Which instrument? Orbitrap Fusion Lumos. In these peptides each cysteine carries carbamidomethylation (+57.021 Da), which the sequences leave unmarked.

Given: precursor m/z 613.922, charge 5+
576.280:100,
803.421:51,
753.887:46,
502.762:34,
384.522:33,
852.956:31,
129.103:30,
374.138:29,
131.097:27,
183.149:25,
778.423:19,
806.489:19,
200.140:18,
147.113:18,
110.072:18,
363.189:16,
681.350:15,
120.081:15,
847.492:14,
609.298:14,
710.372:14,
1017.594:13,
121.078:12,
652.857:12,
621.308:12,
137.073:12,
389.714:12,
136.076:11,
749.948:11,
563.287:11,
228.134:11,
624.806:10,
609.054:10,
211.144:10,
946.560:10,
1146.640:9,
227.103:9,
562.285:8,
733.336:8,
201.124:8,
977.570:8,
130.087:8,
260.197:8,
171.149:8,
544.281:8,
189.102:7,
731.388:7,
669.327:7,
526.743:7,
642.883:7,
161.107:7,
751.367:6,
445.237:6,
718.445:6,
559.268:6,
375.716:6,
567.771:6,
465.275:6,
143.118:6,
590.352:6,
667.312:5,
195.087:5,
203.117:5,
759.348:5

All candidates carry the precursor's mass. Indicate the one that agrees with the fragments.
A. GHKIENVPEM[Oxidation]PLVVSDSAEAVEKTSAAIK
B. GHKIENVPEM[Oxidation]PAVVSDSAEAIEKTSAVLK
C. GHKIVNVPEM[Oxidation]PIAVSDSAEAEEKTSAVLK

Selected: A, GHKIENVPEM[Oxidation]PLVVSDSAEAVEKTSAAIK. Totals of matched b and y ions: 21 for A, 11 for B and 4 for C.

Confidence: confident
Labelled peaks: 147.11 -> y1, 260.20 -> y2, 590.35 -> y6, 718.45 -> y7, 847.49 -> y8, 946.56 -> y9, 1017.59 -> y10, 1146.64 -> y11, 652.86 -> y13++, 710.37 -> y14++, 753.89 -> y15++, 803.42 -> y16++, 852.96 -> y17++, 195.09 -> b2, 778.42 -> b7, 389.71 -> b7++, 502.76 -> b9++, 576.28 -> b10++, 384.52 -> b10+++, 624.81 -> b11++, 681.35 -> b12++, 129.10 -> y1-H2O, 130.09 -> y1-NH3, 567.77 -> b10-NH3++, 183.15 -> int. PL-CO, 211.14 -> int. PL, 227.10 -> int. PE, 374.14 -> int. PEM[Oxidation], 110.07 -> immonium H